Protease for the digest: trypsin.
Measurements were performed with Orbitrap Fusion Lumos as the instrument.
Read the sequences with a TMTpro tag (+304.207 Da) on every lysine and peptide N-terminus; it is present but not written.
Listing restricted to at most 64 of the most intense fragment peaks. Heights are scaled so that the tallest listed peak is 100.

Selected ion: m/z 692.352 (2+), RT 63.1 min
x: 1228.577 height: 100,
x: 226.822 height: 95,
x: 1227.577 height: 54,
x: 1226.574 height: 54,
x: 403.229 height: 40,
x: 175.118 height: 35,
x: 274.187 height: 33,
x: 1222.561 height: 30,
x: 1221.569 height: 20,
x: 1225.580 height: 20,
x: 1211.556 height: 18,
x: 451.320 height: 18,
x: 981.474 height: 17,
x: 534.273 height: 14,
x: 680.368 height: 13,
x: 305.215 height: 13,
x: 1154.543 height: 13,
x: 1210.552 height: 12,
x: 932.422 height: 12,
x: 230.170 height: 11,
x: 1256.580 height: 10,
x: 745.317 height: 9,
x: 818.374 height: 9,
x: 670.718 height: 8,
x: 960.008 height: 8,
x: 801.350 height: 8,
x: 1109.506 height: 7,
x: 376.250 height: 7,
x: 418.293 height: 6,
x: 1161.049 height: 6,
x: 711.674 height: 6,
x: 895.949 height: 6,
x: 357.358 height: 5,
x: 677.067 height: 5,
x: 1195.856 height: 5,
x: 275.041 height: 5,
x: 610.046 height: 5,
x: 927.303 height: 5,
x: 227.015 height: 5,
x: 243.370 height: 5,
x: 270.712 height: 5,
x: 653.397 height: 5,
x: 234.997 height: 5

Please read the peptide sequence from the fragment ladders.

For precursor m/z 692.352 and charge 2+: neutral mass 1382.689 Da.

Take water plus a proton (19.018) as the start and read the y series from the C-terminus:
y1 175.118: +156.100 = R
y2 274.187: +99.069 = V
y3 403.229: +129.042 = E
y(n) 818.374: +415.145 = a stretch of undetermined residues
y(n) 932.422: +114.048 = N
Gap between the last y ion and the whole peptide (MH+): 451.27 = F with the terminal +304.21

Reading from the N-terminal end, the b series starts at a proton (1.007):
b(n) 680.368: +679.361 = a stretch of undetermined residues
b(n) 981.474: +301.106 = possibly D + W (order not shown)
Delta mass, final b ion to full peptide (MH+ minus water): 384.21 = a stretch of undetermined residues

Given the precursor mass, the b ion at 680.368 and the y ion at 818.374 break bonds that are 114.04 apart: N

Sequence with mass gaps: FNN{301.106}EVR.

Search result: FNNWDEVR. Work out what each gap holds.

Gap 301.106 -> WD (301.106)
Peptide mass: 1382.690 Da (calculated).

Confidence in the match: 99%
Labelled peaks:
175.118 y(1)
274.187 y(2)
305.215 cleaved tag
403.229 y(3)
680.368 b(3)
801.350 y(6)-NH3
818.374 y(6)
932.422 y(7)
981.474 b(5)